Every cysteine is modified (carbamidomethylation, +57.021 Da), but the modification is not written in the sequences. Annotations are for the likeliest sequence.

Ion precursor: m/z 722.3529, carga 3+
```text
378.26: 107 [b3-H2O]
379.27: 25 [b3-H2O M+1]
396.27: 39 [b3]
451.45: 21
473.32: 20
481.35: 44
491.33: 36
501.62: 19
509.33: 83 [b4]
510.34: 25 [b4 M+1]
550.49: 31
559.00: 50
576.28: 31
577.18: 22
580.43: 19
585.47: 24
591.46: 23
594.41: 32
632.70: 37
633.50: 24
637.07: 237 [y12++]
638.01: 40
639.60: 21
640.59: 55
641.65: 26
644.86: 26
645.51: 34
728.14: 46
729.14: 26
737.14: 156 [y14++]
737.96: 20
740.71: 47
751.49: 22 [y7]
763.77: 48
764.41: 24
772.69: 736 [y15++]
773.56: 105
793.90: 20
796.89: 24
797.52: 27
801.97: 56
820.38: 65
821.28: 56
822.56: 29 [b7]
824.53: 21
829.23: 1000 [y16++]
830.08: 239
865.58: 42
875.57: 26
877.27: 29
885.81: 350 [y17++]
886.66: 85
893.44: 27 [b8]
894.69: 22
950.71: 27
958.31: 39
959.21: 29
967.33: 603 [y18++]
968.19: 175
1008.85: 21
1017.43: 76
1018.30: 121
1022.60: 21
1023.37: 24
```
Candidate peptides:
  MTYIIAEAGVNHNGSLEM[Oxidation]AK: 99%
PTMs: oxidation on M18 | Share of listed intensity explained: 61% | Bonds covered: 8 of 19 | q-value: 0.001 | Order taken from the database: M1-T2, G9-N13, G14-K20

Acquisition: Experimental condition: organism: Bdellovibrio bacteriovorus; material: cells; extract: sucrose gradient top fraction (soluble cytosolic proteins); method: LTQ Orbitrap Velos, CID, 120 min stepped gradient. For digestion, trypsin was used. Fragmented using CID. Expect fragment mass errors of up to 0.5 m/z.